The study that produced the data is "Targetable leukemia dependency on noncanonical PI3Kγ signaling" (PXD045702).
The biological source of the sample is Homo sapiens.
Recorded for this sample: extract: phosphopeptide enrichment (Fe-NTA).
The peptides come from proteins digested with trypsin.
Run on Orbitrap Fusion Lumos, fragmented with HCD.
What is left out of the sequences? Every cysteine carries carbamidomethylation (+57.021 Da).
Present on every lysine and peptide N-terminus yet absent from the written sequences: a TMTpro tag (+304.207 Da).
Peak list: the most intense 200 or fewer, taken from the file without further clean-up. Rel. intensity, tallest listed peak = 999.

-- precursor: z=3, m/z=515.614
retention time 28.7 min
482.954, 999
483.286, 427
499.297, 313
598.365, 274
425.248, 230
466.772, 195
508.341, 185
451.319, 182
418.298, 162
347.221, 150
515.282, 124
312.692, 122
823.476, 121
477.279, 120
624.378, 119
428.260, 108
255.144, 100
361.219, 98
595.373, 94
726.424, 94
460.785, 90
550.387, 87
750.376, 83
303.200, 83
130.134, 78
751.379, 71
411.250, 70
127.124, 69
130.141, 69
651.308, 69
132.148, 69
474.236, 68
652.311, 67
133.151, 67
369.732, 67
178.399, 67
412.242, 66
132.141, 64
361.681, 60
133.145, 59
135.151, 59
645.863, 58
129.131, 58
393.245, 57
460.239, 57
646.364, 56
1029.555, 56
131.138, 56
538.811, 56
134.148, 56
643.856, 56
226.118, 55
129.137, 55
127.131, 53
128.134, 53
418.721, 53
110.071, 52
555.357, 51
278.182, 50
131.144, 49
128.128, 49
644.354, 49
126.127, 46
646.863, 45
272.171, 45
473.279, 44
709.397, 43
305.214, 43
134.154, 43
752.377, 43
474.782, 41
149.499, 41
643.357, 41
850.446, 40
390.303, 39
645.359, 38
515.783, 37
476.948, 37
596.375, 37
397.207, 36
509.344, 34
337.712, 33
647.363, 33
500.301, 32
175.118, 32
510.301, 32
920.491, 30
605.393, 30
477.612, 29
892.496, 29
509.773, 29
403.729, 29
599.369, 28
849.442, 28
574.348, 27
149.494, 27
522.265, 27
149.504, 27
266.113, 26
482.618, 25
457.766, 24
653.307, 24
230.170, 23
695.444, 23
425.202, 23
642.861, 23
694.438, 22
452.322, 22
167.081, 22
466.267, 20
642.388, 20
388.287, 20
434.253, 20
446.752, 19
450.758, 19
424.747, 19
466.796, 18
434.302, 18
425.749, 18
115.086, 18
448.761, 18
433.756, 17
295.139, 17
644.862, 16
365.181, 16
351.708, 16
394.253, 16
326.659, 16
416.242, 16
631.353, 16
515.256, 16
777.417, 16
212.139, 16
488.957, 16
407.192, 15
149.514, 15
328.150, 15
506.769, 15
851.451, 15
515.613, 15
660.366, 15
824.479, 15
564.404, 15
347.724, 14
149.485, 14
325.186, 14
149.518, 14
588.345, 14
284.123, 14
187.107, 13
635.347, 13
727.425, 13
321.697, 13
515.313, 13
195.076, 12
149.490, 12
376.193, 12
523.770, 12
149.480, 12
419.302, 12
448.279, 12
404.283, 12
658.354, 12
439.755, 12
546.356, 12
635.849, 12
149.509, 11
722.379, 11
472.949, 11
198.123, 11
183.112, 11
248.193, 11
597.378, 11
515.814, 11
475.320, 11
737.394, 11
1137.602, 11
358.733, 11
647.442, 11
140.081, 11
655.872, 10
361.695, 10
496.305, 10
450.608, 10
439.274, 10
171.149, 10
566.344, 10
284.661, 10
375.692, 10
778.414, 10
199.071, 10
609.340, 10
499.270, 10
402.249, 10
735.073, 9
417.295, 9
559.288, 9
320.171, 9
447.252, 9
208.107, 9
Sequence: IHS(ph)PQVAGVPR, near certain, 99%
Monoisotopic mass: 1543.8197 Da | Share of listed intensity explained: 55% | Bonds covered: 9 of 10 | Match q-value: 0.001 | Source protein: Nucleoprotein TPR (TPR, P12270) | Location: 2153-2163 | Protein's organism: Homo sapiens | Precursor neutral mass: 1543.820 Da | Order not shown by the fragments: G8-V9
Fragment annotation: 110.071 (immonium H) | 126.127 (reporter) | 127.124 (reporter) | 127.131 (reporter) | 128.128 (reporter) | 128.134 (reporter) | 129.131 (reporter) | 129.137 (reporter) | 130.134 (reporter) | 130.141 (reporter) | 131.138 (reporter) | 131.144 (reporter) | 132.141 (reporter) | 132.148 (reporter) | 133.145 (reporter) | 133.151 (reporter) | 134.148 (reporter) | 134.154 (reporter) | 135.151 (reporter) | 175.118 (y1) | 198.123 (internal PQ-CO) | 226.118 (internal PQ) | 255.144 (y2-NH3) | 272.171 (y2) | 278.182 (b2²⁺) | 305.214 (whole tag) | 312.692 (b3-H3PO4²⁺) | 325.186 (internal PQV) | 361.219 (b4-H3PO4²⁺) | 361.681 (b3²⁺) | 390.303 (a1) | 403.729 (y8-NH3²⁺) | 412.242 (y8²⁺) | 418.298 (b1) | 419.302 (b1 isotope) | 425.248 (b5-H3PO4²⁺) | 425.749 (b5-H3PO4²⁺ isotope) | 428.260 (y4) | 446.752 (y9-H3PO4²⁺) | 447.252 (y9-H3PO4²⁺ isotope) | 474.236 (b5²⁺) | 474.782 (b6-H3PO4²⁺) | 482.954 (precursor-H3PO4³⁺) | 483.286 (precursor-H3PO4³⁺ isotope) | 499.297 (y5) | 500.301 (y5 isotope) | 510.301 (b7-H3PO4²⁺) | 515.613 (precursor³⁺) | 523.770 (b6²⁺) | 538.811 (b8-H3PO4²⁺) | 555.357 (b2) | 559.288 (b7²⁺) | 588.345 (b9-H3PO4²⁺) | 598.365 (y6) | 599.369 (y6 isotope) | 624.378 (b3-H3PO4) | 709.397 (y7-NH3) | 726.424 (y7) | 727.425 (y7 isotope) | 823.476 (y8) | 824.479 (y8 isotope) | 892.496 (y9-H3PO4) | 1029.555 (y10-H3PO4)